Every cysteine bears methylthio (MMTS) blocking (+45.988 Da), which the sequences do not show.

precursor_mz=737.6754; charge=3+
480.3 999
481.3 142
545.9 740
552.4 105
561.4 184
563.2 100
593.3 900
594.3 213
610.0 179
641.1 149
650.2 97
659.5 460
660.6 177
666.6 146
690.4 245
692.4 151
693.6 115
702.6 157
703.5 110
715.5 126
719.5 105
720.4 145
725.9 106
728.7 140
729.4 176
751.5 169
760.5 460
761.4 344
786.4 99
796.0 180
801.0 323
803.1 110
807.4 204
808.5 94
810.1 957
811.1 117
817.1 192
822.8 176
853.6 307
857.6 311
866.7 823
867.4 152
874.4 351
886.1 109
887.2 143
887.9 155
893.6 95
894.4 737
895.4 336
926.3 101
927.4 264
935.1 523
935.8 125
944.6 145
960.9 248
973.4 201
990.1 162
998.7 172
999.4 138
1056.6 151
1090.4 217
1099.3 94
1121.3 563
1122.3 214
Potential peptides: {"VDQYTFHTEPVSDVLGVCR": "almost certain"}
Modified residues: only the fixed ones
Error: -4.2 ppm
Explained intensity: 61%
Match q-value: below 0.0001
Order not shown by the fragments: D2-Q3, H7-E9, G16-V17, C18-R19
Assignments: y4 = 480.3, y4 iso1 = 481.3, y10++ = 545.9, b9++ = 561.4, y5 = 593.3, y5 iso1 = 594.3, b10++ = 610.0, b11++ = 659.5, y6 = 692.4, y13++ = 729.4, b13++ = 760.5, y14++ = 803.1, y7 = 807.4, y7 iso1 = 808.5, b14++ = 810.1, y15++ = 853.6, b15++ = 866.7, y8 = 894.4, y8 iso1 = 895.4, y16++ = 935.1, b17++ = 944.6, y18++ = 1056.6, y10 = 1090.4, b9 = 1121.3, b9 iso1 = 1122.3

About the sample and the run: The biological material was derived from Bemisia tabaci. Conditions of this sample: material: whole adult insects; medium: cotton seedlings. Proteolytic enzyme: trypsin. Spectra were acquired on LTQ Orbitrap Velos. Low-resolution MS/MS; allow 0.5 m/z on fragment masses.